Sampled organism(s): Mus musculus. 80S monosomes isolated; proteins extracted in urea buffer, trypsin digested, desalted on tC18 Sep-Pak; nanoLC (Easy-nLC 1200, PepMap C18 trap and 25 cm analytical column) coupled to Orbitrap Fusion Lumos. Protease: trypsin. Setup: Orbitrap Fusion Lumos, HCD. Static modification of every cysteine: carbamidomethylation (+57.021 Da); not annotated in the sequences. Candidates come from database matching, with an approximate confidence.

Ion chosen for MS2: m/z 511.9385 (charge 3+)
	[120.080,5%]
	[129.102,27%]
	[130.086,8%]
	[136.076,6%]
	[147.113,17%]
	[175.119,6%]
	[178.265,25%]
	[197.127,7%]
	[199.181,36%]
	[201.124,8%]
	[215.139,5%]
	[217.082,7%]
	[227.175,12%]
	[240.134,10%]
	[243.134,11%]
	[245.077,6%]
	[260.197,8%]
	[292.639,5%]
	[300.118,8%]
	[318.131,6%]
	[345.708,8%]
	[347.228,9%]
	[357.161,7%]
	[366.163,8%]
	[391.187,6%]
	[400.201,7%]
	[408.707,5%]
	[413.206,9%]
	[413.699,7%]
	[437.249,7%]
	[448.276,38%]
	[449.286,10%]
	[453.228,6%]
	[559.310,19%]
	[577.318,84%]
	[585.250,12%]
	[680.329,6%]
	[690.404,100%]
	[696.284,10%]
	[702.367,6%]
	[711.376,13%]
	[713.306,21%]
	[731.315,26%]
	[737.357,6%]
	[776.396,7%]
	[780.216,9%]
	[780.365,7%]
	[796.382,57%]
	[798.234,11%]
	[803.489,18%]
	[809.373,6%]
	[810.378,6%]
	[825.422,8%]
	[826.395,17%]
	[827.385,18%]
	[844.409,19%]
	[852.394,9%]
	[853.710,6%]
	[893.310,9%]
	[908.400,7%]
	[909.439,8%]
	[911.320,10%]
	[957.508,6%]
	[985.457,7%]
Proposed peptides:
#1 QKTEDELLETSLK, confident
Chemical formula: C65H112N16O26; Intensity explained: 66%; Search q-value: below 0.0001; Protein match: Carboxylesterase 1D (Ces1d, Q8VCT4); Position in protein: 287-299; Species: Mus musculus
Fragment annotation: 147.113 is y1 | 260.197 is y2 | 347.228 is y3 | 448.276 is y4 | 577.318 is y5 | 690.404 is y6 | 345.708 is y6^2 | 803.489 is y7 | 731.315 is b6 | 366.163 is b6^2 | 844.409 is b7 | 129.102 is y1-H2O | 130.086 is y1-NH3 | 559.310 is y5-H2O | 240.134 is b2-NH3 | 120.080 is b2-H2O^2 | 585.250 is b5-NH3 | 292.639 is b5-H2O^2 | 713.306 is b6-H2O | 357.161 is b6-H2O^2 | 826.395 is b7-H2O | 827.385 is b7-NH3 | 413.699 is b7-H2O^2 | 199.181 is internal-LL-CO | 201.124 is internal-SL | 215.139 is internal-EL-CO | 217.082 is internal-ED-CO | 227.175 is internal-LL | 243.134 is internal-EL | 245.077 is internal-ED | 300.118 is internal-ETS-H2O | 318.131 is internal-ETS